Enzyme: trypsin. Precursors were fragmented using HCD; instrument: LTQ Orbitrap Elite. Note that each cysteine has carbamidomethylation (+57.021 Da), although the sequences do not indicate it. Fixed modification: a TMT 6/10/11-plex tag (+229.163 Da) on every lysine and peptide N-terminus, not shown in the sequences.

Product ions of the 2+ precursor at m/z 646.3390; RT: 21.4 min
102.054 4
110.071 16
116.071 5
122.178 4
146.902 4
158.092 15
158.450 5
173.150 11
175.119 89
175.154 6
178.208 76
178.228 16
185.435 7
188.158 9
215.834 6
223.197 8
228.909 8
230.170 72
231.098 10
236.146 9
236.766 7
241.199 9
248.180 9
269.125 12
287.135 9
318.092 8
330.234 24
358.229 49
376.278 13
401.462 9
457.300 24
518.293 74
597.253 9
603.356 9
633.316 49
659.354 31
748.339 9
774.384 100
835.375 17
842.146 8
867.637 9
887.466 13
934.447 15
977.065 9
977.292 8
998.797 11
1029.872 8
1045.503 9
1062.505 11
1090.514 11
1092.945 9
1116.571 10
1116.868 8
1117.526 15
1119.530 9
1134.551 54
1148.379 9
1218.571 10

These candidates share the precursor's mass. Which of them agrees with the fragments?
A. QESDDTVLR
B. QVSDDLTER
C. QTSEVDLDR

The answer is QVSDDLTER, option B. Per candidate, the matched b and y ions number 4 for A, 11 for B and 3 for C.

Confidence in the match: confident
Matched peaks: 175.119: y1 +R; 518.293: y4 +LTE; 633.316: y5 +D; 748.339: y6 +D; 835.375: y7 +S; 934.447: y8 +V; 358.229: b1 +Q; 457.300: b2 +V; 659.354: b4 +SD; 774.384: b5 +D; 887.466: b6 +L; 158.092: y1-NH3; 287.135: y2-NH3; 330.234: a1; 231.098: TE internal; 318.092: SDD internal; 102.054: E immonium; 230.170: cleaved tag